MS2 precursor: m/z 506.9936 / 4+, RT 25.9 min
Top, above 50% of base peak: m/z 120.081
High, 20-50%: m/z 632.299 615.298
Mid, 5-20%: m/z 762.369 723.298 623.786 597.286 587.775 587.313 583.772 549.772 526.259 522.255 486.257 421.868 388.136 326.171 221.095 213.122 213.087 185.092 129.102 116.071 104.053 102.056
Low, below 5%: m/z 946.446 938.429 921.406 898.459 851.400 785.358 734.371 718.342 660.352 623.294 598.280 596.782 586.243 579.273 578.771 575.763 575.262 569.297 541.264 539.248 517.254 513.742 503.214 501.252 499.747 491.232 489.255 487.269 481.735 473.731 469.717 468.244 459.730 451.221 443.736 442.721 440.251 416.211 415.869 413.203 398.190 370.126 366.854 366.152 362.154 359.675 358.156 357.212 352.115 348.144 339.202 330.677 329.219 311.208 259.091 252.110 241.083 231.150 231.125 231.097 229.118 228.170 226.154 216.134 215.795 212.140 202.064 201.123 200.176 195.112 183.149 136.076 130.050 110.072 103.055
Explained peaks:
* 221.10 = y2+ +MA
* 358.16 = y3+ +H
* 586.24 = y5+ +NN
* 723.30 = y6+ +H
* 362.15 = y6++
* 851.40 = y7+ +K
* 938.43 = y8+ +S
* 469.72 = y8++
* 526.26 = y9++ +L
* 583.77 = y10++ +D
* 632.30 = y11++ +P
* 421.87 = y11+++
* 228.17 = b2+ +KV
* 357.21 = b3+ +E
* 486.26 = b4+ +E
* 615.30 = b5+ +E
* 762.37 = b6+ +F
* 921.41 = y8-NH3+
* 517.25 = y9-H2O++
* 575.26 = y10-NH3++
* 623.29 = y11-H2O++
* 623.79 = y11-NH3++
* 339.20 = b3-H2O+
* 468.24 = b4-H2O+
* 597.29 = b5-H2O+
* 598.28 = b5-NH3+
* 579.27 = b10-NH3++
* 200.18 = a2+
* 329.22 = a3+
* 734.37 = a6+
* 185.09 = int PD-CO
* 201.12 = int LS
* 213.09 = int PD
* 216.13 = int SK
* 229.12 = int VE
* 231.10 = int EE-CO
* 241.08 = int EE-H2O
* 252.11 = int HN
* 259.09 = int EE
* 326.17 = int PDL
* 366.15 = int HNN
* 370.13 = int EEE-H2O
* 388.14 = int EEE
* 413.20 = int PDLS
* 503.21 = int EEFP
* 102.06 = Imm-E
* 104.05 = Imm-M
* 110.07 = Imm-H
* 120.08 = Imm-F
* 575.76 = y10-NH3++ isotope
Possible identities: {"KVEEEFPDLSKHNNHMA": "99%"}
Modifications: none
Elemental formula: C87H133N25O29S
Calculated monoisotopic mass: 2023.9422 Da
Precursor error: +1.5 ppm
Intensity explained: 70%
Cleavages seen: 13 of 16
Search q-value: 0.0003
Residues whose order the peaks leave open: K1-V2, M16-A17

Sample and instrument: The sample was obtained from Siniperca chuatsi. Sample details: material: fermented fish (Chouguiyu); treatment: spontaneous fermentation; time: 8 days fermentation; extract: peptide extract (0.01 M HCl, ethanol deproteinised). The peptides under study were measured in the absence of a protease digestion step. MS2 spectra: HCD, acquired on Q Exactive HF.